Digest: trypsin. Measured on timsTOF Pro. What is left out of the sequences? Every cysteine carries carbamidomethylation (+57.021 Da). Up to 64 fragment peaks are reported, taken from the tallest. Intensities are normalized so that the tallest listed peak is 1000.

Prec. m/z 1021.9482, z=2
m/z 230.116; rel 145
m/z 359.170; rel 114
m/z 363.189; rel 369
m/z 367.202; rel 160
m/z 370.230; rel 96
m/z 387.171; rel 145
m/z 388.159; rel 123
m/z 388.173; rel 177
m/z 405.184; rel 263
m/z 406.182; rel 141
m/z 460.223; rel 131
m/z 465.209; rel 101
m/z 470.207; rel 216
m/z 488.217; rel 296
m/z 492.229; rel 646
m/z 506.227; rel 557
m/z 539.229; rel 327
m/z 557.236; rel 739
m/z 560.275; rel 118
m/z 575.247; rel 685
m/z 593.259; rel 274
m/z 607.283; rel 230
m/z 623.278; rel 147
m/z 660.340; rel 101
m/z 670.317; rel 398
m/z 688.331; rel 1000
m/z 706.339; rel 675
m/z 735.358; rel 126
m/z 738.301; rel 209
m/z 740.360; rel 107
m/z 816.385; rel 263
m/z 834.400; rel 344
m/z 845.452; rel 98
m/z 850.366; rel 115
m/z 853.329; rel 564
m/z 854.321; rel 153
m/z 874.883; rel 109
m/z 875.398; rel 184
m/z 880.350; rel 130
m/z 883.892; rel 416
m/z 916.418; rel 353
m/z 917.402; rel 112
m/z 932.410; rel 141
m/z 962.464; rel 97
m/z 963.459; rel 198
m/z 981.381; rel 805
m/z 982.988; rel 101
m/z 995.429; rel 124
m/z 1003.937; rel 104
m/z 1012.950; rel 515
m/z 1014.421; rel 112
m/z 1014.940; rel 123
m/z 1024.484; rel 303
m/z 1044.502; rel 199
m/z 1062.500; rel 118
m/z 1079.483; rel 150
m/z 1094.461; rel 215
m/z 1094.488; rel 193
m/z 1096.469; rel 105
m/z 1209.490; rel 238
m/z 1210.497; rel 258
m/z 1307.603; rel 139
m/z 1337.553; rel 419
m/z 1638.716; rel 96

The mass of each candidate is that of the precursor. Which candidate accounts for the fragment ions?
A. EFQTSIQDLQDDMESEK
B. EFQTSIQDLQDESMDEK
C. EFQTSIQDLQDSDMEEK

Answer: A (EFQTSIQDLQDDMESEK). b and y ions with a match: 17 for A, 14 for B and 14 for C.

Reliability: almost certain
Assignments: b6-18 = 688.331, y8 = 981.381, b5-18 = 575.247, b6 = 706.339, y4 = 492.229, y7 = 853.329, b4 = 506.227, parent-18^2+ = 1012.950, y11 = 1337.553, y15^2+ = 883.892, y3 = 363.189, b7 = 834.400, y9-17^2+ = 539.229, b4-18 = 488.217, b5 = 593.259, b7-18 = 816.385, b3 = 405.184, y10 isotope = 1210.497, y10 = 1209.490, y9 = 1094.461, y6 = 738.301, b9-18 = 1044.502, y5 = 623.278, int. QT = 230.116, b3-18 = 387.171, b8-17 = 932.410, b9 = 1062.500, y15-18^2+ = 874.883, y14 = 1638.716